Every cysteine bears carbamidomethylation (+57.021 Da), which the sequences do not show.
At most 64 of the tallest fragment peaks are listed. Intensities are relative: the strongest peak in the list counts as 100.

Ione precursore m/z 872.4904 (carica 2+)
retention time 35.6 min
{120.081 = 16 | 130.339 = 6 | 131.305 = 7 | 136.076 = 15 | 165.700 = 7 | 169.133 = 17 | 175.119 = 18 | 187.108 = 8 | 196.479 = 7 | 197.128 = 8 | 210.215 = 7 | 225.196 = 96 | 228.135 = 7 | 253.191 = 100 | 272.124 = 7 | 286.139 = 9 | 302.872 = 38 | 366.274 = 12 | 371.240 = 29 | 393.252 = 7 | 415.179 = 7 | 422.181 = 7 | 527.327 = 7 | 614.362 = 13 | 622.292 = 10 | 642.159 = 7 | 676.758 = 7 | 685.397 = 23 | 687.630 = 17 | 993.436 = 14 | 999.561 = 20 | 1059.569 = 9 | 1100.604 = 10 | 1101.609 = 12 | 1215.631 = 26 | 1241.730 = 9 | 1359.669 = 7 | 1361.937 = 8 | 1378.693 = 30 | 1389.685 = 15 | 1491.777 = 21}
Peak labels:
y1: 175.119
y3: 371.240
y5: 527.327
y6: 614.362
y7: 685.397
y10: 999.561
y11: 1100.604
y12: 1215.631
y13: 1378.693
y14: 1491.777
b2: 253.191
b3: 366.274
b9: 1059.569
a2: 225.196
int(VP-CO): 169.133
int(VP): 197.128
int(NL): 228.135
Imm-Y: 136.076
y11 M+1: 1101.609
Likeliest peptide: (+26.02)-LLIYDTSNLASGVPVR, 0.80; else anything else, 0.20

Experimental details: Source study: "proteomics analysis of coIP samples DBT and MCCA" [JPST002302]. Sample origin: Mus musculus. Sample conditions: genotype: wild type; treatment: IgG control pull-down. Protein digestion was performed with trypsin. Run on Q Exactive, fragmented with HCD.